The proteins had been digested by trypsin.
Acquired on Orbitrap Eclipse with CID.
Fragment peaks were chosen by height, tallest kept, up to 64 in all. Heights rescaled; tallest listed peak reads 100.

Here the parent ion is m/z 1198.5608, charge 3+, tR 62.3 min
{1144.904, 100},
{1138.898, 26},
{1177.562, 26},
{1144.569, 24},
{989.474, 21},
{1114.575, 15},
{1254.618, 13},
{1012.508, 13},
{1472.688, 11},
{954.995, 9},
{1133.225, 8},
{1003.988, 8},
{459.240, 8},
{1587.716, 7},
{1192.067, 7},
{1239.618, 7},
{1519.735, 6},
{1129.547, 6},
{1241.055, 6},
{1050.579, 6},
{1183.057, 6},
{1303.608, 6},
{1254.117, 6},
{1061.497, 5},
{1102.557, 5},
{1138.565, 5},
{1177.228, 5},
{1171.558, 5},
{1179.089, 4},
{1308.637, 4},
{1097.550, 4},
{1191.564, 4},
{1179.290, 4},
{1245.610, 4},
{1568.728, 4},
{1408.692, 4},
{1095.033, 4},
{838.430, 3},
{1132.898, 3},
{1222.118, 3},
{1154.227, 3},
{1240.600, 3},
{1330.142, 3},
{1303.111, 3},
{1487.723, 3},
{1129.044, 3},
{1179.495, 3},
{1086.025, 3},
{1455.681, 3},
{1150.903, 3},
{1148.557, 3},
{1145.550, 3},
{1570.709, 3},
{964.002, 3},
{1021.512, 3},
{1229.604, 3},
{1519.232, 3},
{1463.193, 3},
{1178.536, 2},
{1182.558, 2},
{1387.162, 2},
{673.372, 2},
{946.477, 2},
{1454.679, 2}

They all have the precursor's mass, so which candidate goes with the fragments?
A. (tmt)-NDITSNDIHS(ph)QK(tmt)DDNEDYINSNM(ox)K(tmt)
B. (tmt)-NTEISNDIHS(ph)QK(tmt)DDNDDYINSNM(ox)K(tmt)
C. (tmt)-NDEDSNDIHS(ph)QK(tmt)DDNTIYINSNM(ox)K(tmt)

Answer: A

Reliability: confident
Ion assignments: 459.240 b(2), 673.372 b(4), 838.430 y(5), 946.477 b(12)++, 954.995 b(13)-H3PO4++, 989.474 b(7), 1003.988 b(13)++, 1012.508 b(14)-H3PO4++, 1050.579 y(7)-CH4SO, 1061.497 b(14)++, 1086.025 y(14)-NH3++, 1097.550 y(7)-NH3, 1102.557 b(8), 1114.575 y(7), 1129.044 y(15)-H3PO4++, 1129.547 y(15)-H3PO4++ 13C, 1177.228 parent-CH4SO+++, 1191.564 b(17)-H3PO4++, 1192.067 b(17)-H3PO4++ 13C, 1229.604 y(8), 1239.618 b(9), 1254.117 y(17)-H3PO4++, 1254.618 y(17)-H3PO4++ 13C, 1303.111 y(17)++, 1303.608 y(17)++ 13C, 1308.637 b(10)-H3PO4, 1408.692 y(10)-CH4SO, 1454.679 y(10)-H2O, 1455.681 y(10)-H2O 13C, 1472.688 y(10), 1519.232 y(22)-H3PO4++, 1519.735 y(22)-H3PO4++ 13C, 1587.716 y(11)